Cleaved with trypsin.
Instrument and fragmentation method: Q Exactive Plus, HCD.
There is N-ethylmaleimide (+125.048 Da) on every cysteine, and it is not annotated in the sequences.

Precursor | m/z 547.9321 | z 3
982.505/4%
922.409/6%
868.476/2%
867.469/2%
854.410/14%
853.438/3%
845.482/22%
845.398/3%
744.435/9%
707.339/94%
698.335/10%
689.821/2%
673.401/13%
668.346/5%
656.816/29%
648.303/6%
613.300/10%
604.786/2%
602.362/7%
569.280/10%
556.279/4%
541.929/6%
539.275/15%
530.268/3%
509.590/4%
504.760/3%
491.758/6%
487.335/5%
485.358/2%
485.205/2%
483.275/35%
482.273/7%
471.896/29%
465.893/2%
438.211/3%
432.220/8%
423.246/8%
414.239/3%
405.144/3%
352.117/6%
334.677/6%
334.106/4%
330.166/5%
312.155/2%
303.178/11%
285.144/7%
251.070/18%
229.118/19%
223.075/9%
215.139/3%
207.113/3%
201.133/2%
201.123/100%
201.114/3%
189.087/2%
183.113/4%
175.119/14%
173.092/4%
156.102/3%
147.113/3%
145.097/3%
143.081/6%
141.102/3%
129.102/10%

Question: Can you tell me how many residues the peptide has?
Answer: It has 14 residues.

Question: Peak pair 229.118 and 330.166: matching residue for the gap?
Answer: It works out to 101.048, which fits threonine (T) (residue mass 101.048).

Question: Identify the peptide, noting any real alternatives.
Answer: DITSNEKGEVHEQR (0.99)

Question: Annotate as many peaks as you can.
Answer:
  201.12 a2
  707.34 y12++
  656.82 y11++
  471.90 y12+++
  229.12 b2
  854.41 y7
  175.12 y1
  303.18 y2
  613.30 y10++
  569.28 y4
  698.34 y12-H2O++
  432.22 y3
  285.14 y4++
  334.68 y5++
  491.76 y8++
  648.30 y11-NH3++
  541.93 precursor-H2O+++
  330.17 b3
  668.35 y5
  509.59 y13+++
  982.51 y8
  556.28 y9++
  845.40 b8
  438.21 y11+++
  215.14 internal IT
  604.79 y10-NH3++
  312.16 b3-H2O
  189.09 internal TS